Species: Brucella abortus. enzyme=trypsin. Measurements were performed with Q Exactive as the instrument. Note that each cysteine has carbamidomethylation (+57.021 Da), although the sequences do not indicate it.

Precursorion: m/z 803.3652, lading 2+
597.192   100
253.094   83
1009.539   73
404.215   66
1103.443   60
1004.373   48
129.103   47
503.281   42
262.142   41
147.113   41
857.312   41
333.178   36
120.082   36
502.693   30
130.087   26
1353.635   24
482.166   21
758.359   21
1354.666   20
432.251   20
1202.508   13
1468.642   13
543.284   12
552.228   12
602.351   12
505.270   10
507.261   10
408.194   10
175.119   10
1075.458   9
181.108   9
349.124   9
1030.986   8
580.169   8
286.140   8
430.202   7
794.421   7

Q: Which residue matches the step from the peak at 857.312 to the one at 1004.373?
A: The match is phenylalanine (F): gap 147.061, residue mass 147.068.

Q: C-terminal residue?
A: Lysine [K].

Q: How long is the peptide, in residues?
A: Residue count: 14.

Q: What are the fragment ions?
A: y1 +K at 147.113, y2 +D at 262.142, y3 +A at 333.178, y4 +A at 404.215, y5 +V at 503.281, y6 +V at 602.351, y9 +PYF at 1009.539, y9 2+ at 505.270, y12 +NDD at 1353.635, y13 +D at 1468.642, b2 +HD at 253.094, b4 +ND at 482.166, b5 +D at 597.192, b7 +PY at 857.312, b8 +F at 1004.373, b8 2+ at 502.693, b9 +V at 1103.443, b9 2+ at 552.228, b10 +V at 1202.508, y1-H2O at 129.103, y1-NH3 at 130.087, b3-H2O at 349.124, b5-NH3 at 580.169, internal PYF at 408.194, internal PYFV at 507.261, imm. F at 120.082

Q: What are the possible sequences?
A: HDNDDPYFVVAADK 99%

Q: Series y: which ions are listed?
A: y1, y2, y3, y4, y5, y6, y9, y12 and y13.

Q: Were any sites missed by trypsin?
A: The peptide contains none.

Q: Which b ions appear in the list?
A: b2, b4, b5, b7, b8, b9 and b10.

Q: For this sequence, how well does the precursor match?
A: The calculated m/z is 803.3626, so the error is +3.2 ppm.